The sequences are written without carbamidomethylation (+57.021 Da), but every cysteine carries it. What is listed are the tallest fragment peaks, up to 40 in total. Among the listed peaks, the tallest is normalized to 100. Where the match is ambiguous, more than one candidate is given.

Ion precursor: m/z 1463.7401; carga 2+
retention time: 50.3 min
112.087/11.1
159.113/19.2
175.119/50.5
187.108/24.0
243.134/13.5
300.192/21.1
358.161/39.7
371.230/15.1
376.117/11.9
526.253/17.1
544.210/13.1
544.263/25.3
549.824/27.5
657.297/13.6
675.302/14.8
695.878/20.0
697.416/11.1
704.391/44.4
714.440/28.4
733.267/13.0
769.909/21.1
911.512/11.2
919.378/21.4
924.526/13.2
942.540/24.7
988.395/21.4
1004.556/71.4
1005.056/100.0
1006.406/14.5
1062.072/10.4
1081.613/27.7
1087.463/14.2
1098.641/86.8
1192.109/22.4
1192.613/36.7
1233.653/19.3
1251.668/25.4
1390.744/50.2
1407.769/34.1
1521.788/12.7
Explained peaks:
- 175.12: y1 +R
- 714.44: y6
- 1098.64: y10
- 1407.77: y13 +PPD
- 704.39: y13^2+
- 769.91: y14^2+ +M
- 911.51: y17^2+ +LAV
- 1004.56: y19^2+ +SV
- 1062.07: y20^2+ +D
- 1192.11: y22^2+ +ME
- 187.11: b2 +SV
- 300.19: b3 +L
- 544.26: b5 +ED
- 675.30: b6 +M
- 919.38: b8 +ED
- 1006.41: b9 +S
- 697.42: y6-17
- 1081.61: y10-17
- 1390.74: y13-17
- 695.88: y13-17^2+
- 1521.79: y14-17
- 526.25: b5-18
- 657.30: b6-18
- 988.40: b9-18
- 1087.46: b10-18
- 159.11: a2
- 243.13: int. LE
- 358.16: int. LED
- 371.23: int. SVLA
- 376.12: int. EDM
- 112.09: immonium R-17
- 1005.06: y19^2+ M+1
- 1192.61: y22^2+ M+1
Candidate: SVLEDMEDSVLAVMPPDIAAEAQALRR [99%]
PTMs: none | Formula: C124H208N34O43S2 | Theoretical neutral mass: 2925.4576 Da | Mass error: +2.8 ppm | Explained intensity: 87% | Protein's organism: Homo sapiens | Measured neutral mass: 2925.466 Da | Residues whose order the peaks leave open: S1-V2, E4-D5, L11-V13, P15-D17, I18-E21, A22-R26

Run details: Derived from Homo sapiens. Protein digestion was performed with trypsin. Spectra were acquired by HCD fragmentation.